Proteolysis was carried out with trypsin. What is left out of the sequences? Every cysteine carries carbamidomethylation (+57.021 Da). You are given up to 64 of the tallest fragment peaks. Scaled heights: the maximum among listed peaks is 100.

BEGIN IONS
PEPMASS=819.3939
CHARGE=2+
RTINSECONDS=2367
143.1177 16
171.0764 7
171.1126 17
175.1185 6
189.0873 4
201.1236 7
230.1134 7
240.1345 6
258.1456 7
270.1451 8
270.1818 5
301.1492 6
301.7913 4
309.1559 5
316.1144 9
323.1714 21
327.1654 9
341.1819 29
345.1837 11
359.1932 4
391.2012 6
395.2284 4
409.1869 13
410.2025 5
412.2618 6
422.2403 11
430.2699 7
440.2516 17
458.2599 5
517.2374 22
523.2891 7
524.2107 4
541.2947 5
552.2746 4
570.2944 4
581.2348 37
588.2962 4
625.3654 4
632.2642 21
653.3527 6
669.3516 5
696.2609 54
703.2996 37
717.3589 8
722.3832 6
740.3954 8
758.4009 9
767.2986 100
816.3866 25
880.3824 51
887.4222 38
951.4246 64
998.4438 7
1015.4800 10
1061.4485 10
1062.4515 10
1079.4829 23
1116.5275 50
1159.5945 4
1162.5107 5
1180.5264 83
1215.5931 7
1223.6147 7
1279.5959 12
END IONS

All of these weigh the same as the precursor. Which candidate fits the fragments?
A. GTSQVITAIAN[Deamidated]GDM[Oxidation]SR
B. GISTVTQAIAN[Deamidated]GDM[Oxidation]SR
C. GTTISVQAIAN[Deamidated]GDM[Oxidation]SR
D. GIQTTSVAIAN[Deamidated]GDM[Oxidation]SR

(B)
Matched b and y ions: 9 for A, 16 for B, 10 for C and 11 for D.

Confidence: firm, 99%
Labelled peaks: 143.1177 (a2), 171.0764 (int(ST-H2O)), 171.1126 (b2), 175.1185 (y1), 189.0873 (int(ST)), 201.1236 (int(IS)), 230.1134 (int(TQ)), 240.1345 (b3-H2O), 258.1456 (b3), 301.1492 (int(TQA)), 341.1819 (b4-H2O), 359.1932 (b4), 409.1869 (y3), 440.2516 (b5-H2O), 458.2599 (b5), 517.2374 (y5-CH4SO), 524.2107 (y4), 541.2947 (b6-H2O), 581.2348 (y5), 632.2642 (y6-CH4SO), 669.3516 (b7-H2O), 696.2609 (y6), 703.2996 (y7-CH4SO), 740.3954 (b8-H2O), 758.4009 (b8), 767.2986 (y7), 816.3866 (y8-CH4SO), 880.3824 (y8), 887.4222 (y9-CH4SO), 951.4246 (y9), 1015.4800 (y10-CH4SO), 1062.4515 (y10-NH3), 1079.4829 (y10), 1116.5275 (y11-CH4SO), 1162.5107 (y11-H2O), 1180.5264 (y11), 1215.5931 (y12-CH4SO), 1279.5959 (y12)